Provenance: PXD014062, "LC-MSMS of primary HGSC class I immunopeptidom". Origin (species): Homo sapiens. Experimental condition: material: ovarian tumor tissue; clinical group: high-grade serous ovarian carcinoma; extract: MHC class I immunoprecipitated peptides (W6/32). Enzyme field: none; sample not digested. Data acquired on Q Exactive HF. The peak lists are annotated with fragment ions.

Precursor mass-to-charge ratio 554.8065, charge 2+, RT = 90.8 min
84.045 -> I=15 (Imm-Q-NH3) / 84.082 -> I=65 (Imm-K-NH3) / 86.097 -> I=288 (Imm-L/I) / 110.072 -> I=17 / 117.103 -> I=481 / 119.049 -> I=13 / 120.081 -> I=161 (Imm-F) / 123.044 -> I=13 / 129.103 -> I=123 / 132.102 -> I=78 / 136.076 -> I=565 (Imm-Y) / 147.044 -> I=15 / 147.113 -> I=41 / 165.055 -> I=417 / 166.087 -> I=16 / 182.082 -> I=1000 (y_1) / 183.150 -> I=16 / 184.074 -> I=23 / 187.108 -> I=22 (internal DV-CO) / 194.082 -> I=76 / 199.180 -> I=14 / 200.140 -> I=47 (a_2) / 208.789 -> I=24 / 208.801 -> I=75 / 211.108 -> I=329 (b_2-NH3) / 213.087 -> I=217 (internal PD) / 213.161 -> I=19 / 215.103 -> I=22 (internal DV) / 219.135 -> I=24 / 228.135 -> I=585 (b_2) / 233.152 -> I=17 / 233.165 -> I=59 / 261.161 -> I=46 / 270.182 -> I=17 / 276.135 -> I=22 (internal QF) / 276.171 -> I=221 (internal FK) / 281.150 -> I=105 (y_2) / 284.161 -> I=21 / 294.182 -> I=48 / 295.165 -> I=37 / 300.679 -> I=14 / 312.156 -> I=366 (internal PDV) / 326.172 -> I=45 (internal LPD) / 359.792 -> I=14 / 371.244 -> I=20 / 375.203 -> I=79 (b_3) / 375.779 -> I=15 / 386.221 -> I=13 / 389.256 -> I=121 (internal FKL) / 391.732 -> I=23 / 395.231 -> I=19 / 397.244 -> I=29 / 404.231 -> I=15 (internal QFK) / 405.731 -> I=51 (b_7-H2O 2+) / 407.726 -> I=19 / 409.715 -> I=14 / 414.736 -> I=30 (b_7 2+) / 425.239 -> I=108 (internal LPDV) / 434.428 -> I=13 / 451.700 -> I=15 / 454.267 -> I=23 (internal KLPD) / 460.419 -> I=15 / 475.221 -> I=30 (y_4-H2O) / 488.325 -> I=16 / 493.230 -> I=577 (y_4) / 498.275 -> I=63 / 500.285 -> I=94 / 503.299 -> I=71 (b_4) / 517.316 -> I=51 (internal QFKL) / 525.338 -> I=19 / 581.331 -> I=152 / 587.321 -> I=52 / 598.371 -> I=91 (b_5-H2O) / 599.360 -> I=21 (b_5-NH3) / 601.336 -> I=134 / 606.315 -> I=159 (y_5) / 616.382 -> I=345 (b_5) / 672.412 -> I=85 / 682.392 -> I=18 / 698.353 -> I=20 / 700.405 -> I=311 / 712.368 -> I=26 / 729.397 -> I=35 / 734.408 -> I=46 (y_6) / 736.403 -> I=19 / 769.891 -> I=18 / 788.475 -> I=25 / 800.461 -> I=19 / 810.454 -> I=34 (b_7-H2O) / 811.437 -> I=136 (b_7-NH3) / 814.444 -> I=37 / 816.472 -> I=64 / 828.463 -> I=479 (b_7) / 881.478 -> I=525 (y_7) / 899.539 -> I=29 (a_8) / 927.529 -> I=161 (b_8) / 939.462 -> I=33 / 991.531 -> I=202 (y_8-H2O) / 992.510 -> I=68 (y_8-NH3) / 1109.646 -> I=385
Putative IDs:
* VQFKLPDVY [0.99]
Modifications: none
Chemical formula: C54H81N11O14
Explained intensity: 68%
Backbone bonds with an ion: 6 of 8
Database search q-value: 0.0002
Source protein: Dolichyl-diphosphooligosaccharide--protein glycosyltransferase 48 kDa subunit (DDOST, P39656)
Protein positions: 377-385
Order taken from the database: V1-Q2, P6-D7